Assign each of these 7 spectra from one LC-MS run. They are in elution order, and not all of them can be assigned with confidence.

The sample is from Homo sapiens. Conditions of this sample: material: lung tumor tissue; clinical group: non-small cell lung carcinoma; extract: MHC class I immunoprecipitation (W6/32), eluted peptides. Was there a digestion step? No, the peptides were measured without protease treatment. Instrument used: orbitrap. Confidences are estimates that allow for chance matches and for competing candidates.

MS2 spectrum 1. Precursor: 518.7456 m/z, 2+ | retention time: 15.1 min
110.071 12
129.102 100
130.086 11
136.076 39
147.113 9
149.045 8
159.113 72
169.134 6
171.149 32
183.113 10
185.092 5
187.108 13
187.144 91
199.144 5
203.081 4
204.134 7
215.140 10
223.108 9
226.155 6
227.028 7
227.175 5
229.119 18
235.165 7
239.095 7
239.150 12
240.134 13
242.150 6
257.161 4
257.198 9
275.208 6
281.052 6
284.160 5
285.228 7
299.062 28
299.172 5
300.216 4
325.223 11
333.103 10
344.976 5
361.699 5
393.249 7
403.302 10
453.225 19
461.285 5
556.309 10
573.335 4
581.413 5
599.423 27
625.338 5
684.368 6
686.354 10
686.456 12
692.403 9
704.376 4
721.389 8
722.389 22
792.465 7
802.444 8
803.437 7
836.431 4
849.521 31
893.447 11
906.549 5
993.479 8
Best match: not identified

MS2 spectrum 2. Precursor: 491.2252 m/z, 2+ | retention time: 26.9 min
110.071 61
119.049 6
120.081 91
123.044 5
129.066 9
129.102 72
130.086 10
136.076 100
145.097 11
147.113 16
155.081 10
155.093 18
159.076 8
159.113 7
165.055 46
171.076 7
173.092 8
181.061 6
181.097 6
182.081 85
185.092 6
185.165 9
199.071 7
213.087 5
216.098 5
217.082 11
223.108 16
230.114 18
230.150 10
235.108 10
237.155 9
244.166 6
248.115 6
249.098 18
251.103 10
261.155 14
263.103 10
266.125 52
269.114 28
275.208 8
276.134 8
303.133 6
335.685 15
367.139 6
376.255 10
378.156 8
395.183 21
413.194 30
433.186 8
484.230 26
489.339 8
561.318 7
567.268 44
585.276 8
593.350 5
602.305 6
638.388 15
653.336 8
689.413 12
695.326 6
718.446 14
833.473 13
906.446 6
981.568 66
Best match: HQFATQSY
Certainty: highly likely, 95%
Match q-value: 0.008 | From protein: Homeodomain-interacting protein kinase 1 (HIPK1, Q86Z02) | Residues: 1177-1184
Assigned peaks: 110.071 is H immonium, 120.081 is F immonium, 136.076 is Y immonium, 145.097 is internal-AT-CO, 155.081 is internal-AT-H2O, 173.092 is internal-AT, 182.081 is y1, 216.098 is internal-QS, 230.114 is internal-TQ, 248.115 is b2-H2O, 249.098 is b2-NH3, 251.103 is y2-H2O, 266.125 is b2, 269.114 is y2, 276.134 is internal-QF, 395.183 is b3-H2O, 413.194 is b3, 484.230 is b4, 567.268 is b5-H2O, 585.276 is b5, 695.326 is b6-H2O

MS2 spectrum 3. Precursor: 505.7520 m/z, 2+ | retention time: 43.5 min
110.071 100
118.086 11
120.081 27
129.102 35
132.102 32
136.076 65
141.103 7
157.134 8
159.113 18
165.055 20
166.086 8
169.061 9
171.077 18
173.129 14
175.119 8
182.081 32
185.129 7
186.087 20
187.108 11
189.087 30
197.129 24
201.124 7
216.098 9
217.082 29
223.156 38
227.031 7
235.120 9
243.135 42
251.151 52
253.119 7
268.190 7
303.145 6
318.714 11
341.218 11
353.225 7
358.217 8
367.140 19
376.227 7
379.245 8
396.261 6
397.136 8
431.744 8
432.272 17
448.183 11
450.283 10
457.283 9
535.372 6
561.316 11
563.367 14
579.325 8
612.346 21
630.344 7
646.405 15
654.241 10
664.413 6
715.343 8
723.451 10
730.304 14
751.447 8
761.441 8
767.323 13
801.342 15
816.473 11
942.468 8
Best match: no reliable match

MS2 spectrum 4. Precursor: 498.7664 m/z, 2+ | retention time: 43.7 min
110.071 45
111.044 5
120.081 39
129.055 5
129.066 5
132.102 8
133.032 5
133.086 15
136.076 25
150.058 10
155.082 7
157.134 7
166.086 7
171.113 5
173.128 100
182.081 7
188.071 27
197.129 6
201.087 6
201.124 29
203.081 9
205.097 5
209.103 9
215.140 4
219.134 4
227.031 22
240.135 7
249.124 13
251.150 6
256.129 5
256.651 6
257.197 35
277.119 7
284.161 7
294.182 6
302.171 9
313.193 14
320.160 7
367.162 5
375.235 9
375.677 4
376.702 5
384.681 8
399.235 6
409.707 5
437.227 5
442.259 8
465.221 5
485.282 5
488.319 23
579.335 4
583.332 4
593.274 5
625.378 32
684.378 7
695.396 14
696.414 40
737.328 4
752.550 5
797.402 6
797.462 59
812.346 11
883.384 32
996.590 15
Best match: unassigned
A peptide near this m/z would explain some peaks: SLTAHLRSL [z=2] - 132.102 is y1, 201.124 is b2, 219.134 is y2, 302.171 is b3, 375.235 is y3, 488.319 is y4, 625.378 is y5, 696.414 is y6, 797.462 is y7

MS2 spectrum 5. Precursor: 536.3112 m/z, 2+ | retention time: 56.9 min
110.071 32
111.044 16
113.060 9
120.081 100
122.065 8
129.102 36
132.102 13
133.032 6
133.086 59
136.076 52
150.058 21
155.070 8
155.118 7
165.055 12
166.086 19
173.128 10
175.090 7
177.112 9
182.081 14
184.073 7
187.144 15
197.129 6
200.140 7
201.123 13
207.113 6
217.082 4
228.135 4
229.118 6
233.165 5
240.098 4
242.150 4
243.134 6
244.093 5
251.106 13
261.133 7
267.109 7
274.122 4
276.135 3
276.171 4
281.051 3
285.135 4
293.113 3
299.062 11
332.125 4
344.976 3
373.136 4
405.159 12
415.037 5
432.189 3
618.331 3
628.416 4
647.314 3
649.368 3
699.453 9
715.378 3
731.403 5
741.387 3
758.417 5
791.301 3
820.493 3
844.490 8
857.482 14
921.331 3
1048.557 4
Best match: not identified

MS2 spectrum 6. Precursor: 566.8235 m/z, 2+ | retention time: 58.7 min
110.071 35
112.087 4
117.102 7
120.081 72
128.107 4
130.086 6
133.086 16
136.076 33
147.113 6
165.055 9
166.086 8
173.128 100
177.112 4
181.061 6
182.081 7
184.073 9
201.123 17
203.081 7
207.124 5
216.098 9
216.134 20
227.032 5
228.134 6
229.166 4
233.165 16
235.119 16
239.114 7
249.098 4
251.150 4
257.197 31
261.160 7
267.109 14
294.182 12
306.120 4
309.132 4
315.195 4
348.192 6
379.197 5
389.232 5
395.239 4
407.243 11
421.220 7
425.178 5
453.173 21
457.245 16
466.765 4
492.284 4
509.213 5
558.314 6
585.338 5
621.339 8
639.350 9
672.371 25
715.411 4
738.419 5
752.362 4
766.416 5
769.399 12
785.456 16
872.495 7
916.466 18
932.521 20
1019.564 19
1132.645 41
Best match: LSFKYVKTF
Certainty: highly likely, 90%
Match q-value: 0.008
Assigned peaks: 120.081 is F immonium, 136.076 is Y immonium, 166.086 is y1, 173.128 is a2, 201.123 is b2, 348.192 is b3, 466.765 is y7(2+), 492.284 is internal-YVKT, 558.314 is parent-NH3(2+), 621.339 is b5-H2O, 639.350 is b5, 738.419 is b6, 785.456 is y6, 932.521 is y7, 1019.564 is y8, 1132.645 is parent

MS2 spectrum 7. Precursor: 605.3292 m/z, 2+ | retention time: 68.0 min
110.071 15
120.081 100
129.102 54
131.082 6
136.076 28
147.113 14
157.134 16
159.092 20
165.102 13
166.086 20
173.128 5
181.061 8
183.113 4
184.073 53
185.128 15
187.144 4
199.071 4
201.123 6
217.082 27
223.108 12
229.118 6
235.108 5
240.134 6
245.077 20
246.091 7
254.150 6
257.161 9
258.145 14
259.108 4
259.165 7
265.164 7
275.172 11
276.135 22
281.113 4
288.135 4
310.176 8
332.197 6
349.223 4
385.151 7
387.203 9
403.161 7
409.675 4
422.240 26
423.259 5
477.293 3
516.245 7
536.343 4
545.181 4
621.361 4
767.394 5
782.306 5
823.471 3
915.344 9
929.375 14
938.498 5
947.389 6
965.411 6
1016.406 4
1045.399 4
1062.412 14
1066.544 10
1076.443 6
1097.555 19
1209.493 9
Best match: GTIDTWLLYK
Certainty: highly likely, 90%
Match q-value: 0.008 | From protein: Glycerol kinase 5 (GK5, Q6ZS86) | Residues: 194-203
Assigned peaks: 129.102 is y1-H2O, 131.082 is a2, 136.076 is Y immonium, 147.113 is y1, 159.092 is W immonium, 254.150 is b3-H2O, 310.176 is y2, 423.259 is y3, 536.343 is y4, 823.471 is y6, 938.498 is y7